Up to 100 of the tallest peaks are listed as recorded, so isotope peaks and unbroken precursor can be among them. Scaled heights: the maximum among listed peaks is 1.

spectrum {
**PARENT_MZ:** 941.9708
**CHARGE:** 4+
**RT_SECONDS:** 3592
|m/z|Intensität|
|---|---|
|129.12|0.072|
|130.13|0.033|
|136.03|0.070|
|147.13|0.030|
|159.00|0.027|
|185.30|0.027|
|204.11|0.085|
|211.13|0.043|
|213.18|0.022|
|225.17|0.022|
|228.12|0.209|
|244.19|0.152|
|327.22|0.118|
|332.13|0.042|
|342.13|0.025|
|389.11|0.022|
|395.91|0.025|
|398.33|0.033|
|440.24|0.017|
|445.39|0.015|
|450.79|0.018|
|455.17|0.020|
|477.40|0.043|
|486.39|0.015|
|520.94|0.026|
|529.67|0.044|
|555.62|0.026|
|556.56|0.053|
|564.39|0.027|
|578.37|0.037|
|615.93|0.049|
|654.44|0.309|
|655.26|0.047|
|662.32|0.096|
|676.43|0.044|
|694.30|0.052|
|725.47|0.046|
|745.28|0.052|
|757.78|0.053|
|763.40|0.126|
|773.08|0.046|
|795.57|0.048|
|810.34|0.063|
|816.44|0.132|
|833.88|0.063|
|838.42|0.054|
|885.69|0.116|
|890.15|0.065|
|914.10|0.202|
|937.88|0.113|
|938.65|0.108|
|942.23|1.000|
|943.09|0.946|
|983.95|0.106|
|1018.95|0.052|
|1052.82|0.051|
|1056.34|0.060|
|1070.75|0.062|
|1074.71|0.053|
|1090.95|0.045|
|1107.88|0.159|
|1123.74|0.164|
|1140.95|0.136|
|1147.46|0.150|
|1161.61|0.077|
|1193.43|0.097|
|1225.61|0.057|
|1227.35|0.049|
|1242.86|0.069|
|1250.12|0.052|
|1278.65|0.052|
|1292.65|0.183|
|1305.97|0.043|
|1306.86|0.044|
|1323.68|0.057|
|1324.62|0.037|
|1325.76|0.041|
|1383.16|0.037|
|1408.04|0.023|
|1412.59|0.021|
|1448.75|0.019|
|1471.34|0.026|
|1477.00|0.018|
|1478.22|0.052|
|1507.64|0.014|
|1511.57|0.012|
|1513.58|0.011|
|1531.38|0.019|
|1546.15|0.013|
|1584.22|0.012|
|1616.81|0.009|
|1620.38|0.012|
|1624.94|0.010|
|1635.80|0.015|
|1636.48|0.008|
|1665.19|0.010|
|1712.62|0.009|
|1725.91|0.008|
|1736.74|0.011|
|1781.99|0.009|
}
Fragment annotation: y1 +K at 147.13, y2 +G at 204.11, y3 +Q at 332.13, y4 +L at 445.39, y7 +SVN at 745.28, y8 +A at 816.44, y9++ +H at 477.40, y10++ +S at 520.94, y11++ +A at 556.56, y13 +PD at 1323.68, y13++ at 662.32, y19+++ at 676.43, y22+++ +WGN at 795.57, y24++ +II at 1305.97, b2 +LN at 228.12, b3 +V at 327.22, b4 +A at 398.33, b11++ at 578.37, b15 at 1624.94, b24+++ at 885.69, b27+++ +ASH at 983.95, b31+++ at 1107.88, y1-H2O at 129.12, b2-NH3 at 211.13, Y immonium at 136.03, W immonium at 159.00, y13 iso1 at 1324.62
Plausible peptides:
- LNVASDDVKNVIIWGNHSSTQYPDASHASVNLQGK (0.99)
PTMs: none
Molecular formula: C163H254N48O55
Monoisotopic mass: 3763.8554 Da
Precursor error: -0.4 ppm
Matched intensity: 24%
Bonds covered: 17 of 34

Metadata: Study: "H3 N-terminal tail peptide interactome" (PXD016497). The specimen is from Xenopus laevis. Streptavidin beads carrying biotinylated H3.3 tail peptides incubated with interphase or mitotic egg extracts, washed, on-bead trypsin/LysC digestion, C18 StageTip desalting; RSLCnano nanoLC coupled to an Orbitrap Fusion Tribrid; Sequest HF search (Proteome Discoverer). Recorded for this sample: material: egg extract; extract: biotinylated H3.3 N-terminal tail peptide pull-down, streptavidin beads. The protease here was trypsin. Fragmentation mode: HCD. Fragment masses are of low resolution, good to about 0.5 m/z.